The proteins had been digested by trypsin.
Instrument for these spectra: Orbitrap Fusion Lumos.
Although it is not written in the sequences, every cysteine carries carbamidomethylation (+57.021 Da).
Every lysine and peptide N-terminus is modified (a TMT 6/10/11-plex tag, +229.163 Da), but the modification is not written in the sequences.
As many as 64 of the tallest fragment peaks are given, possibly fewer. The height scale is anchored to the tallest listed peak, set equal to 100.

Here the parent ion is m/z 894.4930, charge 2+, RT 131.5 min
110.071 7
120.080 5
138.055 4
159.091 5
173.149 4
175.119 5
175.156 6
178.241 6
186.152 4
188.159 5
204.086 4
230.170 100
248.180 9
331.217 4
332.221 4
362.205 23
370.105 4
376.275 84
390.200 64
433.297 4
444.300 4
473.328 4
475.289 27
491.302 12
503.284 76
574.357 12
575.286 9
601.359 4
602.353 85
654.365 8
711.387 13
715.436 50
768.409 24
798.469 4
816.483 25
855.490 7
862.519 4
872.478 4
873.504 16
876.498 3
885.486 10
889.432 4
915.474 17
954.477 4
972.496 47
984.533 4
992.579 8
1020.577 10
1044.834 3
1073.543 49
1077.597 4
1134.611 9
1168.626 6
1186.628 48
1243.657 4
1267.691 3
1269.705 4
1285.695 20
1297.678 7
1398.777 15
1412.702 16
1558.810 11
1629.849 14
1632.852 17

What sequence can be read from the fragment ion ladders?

For the precursor at m/z 894.4930 in charge state 2+, the neutral mass is 1786.971 Da.

y series, read from the C-terminus, beginning at water plus a proton (19.018):
y1 376.275: +357.257 = K(+229.16)
y2 491.302: +115.027 = D
y3 654.365: +163.063 = Y
y4 711.387: +57.022 = G
y5 768.409: +57.022 = G
y6 915.474: +147.065 = F
y7 972.496: +57.022 = G
y8 1073.543: +101.047 = T
y9 1186.628: +113.085 = L/I
y10 1285.695: +99.067 = V
y11 1398.777: +113.082 = L/I
Last y -> MH+ (whole peptide): 389.20 = C(+57.02) with the terminal +229.16

Series: b; read from: N-terminus; start: a proton (1.007):
b1 390.200: +389.193 = C(+57.02) with the terminal +229.16
b2 503.284: +113.084 = L/I
b3 602.353: +99.069 = V
b4 715.436: +113.083 = L/I
b5 816.483: +101.047 = T
b6 873.504: +57.021 = G
b7 1020.577: +147.073 = F
b8 1077.597: +57.020 = G
b9 1134.611: +57.014 = G
b10 1297.678: +163.067 = Y
b11 1412.702: +115.024 = D
Beyond the last b ion, up to the whole peptide (MH+, less water): 357.27 = K(+229.16)

The match is the peptide CLVLTGFGGYDK. Its calculated mass is 1786.969 Da. The mass differences alone cannot distinguish L from I.

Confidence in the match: firm, 99%
Peak assignments:
whole tag	230.170
b_3	602.353
y_1	376.275
b_2	503.284
b_1	390.200
b_4	715.436
y_8	1073.543
y_9	1186.628
y_7	972.496
a_2	475.289
b_5	816.483
y_5	768.409
a_1	362.205
y_10	1285.695
y_6	915.474
b_11	1412.702
b_6	873.504
y_11	1398.777
y_4	711.387
a_3	574.357
y_2	491.302
parent-H2O 2+	885.486
b_7	1020.577
b_9	1134.611
y_3	654.365
a_7	992.579
b_6-H2O	855.490
b_10	1297.678
y_9-H2O	1168.626
immonium F	120.080
b_8	1077.597
b_5-H2O	798.469
y_7-H2O	954.477
y_10-H2O	1267.691